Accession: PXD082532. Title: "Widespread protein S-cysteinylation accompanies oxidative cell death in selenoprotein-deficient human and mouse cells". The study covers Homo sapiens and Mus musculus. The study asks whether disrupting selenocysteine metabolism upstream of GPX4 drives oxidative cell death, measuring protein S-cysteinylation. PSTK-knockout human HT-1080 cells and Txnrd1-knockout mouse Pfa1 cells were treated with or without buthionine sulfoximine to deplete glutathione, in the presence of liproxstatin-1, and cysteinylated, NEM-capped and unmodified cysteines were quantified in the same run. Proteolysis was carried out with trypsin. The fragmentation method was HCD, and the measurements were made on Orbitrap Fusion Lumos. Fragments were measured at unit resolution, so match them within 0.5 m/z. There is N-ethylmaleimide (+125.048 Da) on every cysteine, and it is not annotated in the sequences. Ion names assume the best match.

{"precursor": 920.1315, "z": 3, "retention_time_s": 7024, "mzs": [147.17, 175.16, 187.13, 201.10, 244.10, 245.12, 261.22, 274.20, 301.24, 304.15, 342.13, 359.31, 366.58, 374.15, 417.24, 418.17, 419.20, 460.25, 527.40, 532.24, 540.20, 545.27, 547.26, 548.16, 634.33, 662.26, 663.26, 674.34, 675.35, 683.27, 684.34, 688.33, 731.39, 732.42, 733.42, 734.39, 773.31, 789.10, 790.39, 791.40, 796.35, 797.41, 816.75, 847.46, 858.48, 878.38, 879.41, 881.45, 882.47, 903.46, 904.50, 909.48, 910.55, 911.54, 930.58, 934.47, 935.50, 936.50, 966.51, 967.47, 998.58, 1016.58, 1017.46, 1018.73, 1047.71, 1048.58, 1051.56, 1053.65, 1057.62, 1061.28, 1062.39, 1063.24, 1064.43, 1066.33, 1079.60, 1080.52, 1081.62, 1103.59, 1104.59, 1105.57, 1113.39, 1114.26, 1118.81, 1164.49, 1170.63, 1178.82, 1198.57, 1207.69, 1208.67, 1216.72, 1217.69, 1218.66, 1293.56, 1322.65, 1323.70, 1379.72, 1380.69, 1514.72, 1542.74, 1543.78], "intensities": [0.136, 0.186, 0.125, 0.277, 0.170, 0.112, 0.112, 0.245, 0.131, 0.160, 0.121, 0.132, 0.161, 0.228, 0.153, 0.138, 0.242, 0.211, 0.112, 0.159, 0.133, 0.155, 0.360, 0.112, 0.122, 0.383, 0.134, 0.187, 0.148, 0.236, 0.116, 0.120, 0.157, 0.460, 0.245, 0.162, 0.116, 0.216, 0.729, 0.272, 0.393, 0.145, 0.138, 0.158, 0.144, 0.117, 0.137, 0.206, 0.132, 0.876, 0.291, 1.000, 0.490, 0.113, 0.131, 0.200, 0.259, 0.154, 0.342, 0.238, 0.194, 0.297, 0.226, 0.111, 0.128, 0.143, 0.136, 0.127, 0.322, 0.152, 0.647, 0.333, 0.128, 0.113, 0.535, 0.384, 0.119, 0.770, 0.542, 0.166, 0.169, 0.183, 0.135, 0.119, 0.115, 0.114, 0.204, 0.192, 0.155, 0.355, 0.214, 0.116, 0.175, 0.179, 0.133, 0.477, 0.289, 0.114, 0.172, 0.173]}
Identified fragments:
- y(1)+ +R, 175.16
- y(2)+ +V, 274.20
- y(4)+ +GE, 460.25
- y(5)+ +S, 547.26
- y(6)+ +D, 662.26
- y(7)+ +Q, 790.39
- y(8)+ +L, 903.46
- y(9)+ +L, 1016.58
- y(10)+ +S, 1103.59
- y(11)+ +L, 1216.72
- b(5)+, 683.27
- b(5)++, 342.13
- b(6)+ +L, 796.35
- b(7)+ +I, 909.48
- b(8)+ +G, 966.51
- b(9)+ +I, 1079.60
- b(10)+ +Q, 1207.69
- b(11)+ +D, 1322.65
- b(13)+ +GY, 1542.74
- b(21)++, 1178.82
- y(7)-NH3+, 773.31
- y(9)-H2O+, 998.58
- a(7)+, 881.45
- a(9)+, 1051.56
- y(12)+ or b(12)+, 1379.72
- y(5)+ iso1, 548.16
- y(6)+ iso1, 663.26
- b(5)+ iso1, 684.34
- y(7)+ iso1, 791.40
- b(6)+ iso1, 797.41
- y(8)+ iso1, 904.50
- b(7)+ iso1, 910.55
- b(8)+ iso1, 967.47
- y(9)+ iso1, 1017.46
- b(9)+ iso1, 1080.52
- y(10)+ iso1, 1104.59
- b(10)+ iso1, 1208.67
- y(11)+ iso1, 1217.69
- b(11)+ iso1, 1323.70
- b(13)+ iso1, 1543.78
Best hit: RNDFQLIGIQDGYLSLLQDSGEVR, carrying a sodium ion in place of a proton (+21.982 Da) at an undetermined site (very likely)
Measured neutral mass: 2757.373 Da